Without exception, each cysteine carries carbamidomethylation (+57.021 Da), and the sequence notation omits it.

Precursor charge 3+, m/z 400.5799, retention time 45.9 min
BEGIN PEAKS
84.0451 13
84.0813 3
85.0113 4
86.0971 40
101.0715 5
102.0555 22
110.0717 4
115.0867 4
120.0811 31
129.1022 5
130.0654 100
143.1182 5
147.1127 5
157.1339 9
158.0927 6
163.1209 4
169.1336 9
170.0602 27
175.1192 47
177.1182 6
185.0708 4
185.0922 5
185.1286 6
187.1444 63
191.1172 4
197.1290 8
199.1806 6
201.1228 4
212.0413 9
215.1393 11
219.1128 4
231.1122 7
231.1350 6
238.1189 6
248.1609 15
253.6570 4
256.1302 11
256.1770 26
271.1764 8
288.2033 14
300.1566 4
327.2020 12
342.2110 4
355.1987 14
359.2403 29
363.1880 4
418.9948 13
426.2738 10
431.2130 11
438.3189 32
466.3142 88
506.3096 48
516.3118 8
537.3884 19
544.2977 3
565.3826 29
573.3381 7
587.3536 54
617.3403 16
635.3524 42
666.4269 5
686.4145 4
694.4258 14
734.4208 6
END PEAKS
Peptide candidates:
* RVPLVEFAIR, high
Mods: none
Monoisotopic mass: 1198.7186 Da
Precursor error: -0.6 ppm
Share of listed intensity explained: 56%
Bonds covered: 8 of 9
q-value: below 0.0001
Protein match: DNA primase (dnaG, Q0RP59)
Precursor neutral mass: 1198.718 Da
Stretches of unproven order: R1-V2
Fragment ions:
- imm(E-H2O), 84.0451
- imm(L/I), 86.0971
- imm(E), 102.0555
- b2-NH3^2, 120.0811
- AI-CO internal, 157.1339
- y1-NH3, 158.0927
- VP-CO internal, 169.1336
- y1, 175.1192
- b3^2, 177.1182
- AI internal, 185.1286
- FA-CO internal, 191.1172
- VP internal, 197.1290
- FA internal, 219.1128
- y4^2, 253.6570
- b2, 256.1770
- y2-NH3, 271.1764
- y2, 288.2033
- y3-NH3, 342.2110
- y3, 359.2403
- a4, 438.3189
- b4, 466.3142
- y4, 506.3096
- a5, 537.3884
- b5, 565.3826
- y5-H2O, 617.3403
- y5, 635.3524
- a6, 666.4269
- b6, 694.4258
- y6, 734.4208

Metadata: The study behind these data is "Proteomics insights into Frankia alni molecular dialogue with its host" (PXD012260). Source organism: Frankia alni ACN14a. Recorded for this sample: strain: ACN14a. The peptides come from proteins digested with trypsin. Mass spectrometer used: Q Exactive.